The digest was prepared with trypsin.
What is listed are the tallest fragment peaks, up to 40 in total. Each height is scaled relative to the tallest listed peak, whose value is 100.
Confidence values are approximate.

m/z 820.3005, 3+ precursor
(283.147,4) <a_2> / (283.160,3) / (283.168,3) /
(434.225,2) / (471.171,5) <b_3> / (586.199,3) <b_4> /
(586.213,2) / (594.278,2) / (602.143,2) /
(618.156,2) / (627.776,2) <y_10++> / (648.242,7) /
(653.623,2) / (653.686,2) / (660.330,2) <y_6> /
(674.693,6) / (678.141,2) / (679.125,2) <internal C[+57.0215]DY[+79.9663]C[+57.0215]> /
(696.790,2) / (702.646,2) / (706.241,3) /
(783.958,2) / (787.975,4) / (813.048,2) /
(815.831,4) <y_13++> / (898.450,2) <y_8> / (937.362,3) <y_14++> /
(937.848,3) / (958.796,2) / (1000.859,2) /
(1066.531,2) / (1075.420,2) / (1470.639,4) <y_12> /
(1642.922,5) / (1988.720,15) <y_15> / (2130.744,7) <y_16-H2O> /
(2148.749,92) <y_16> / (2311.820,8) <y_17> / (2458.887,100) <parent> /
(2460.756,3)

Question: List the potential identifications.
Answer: FYC[+57.0215]DY[+79.9663]C[+57.0215]DTY[+79.9663]LTHDSPSVR - confident

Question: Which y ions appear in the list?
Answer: y6, y8, y10, y12, y13, y14, y15, y16 and y17.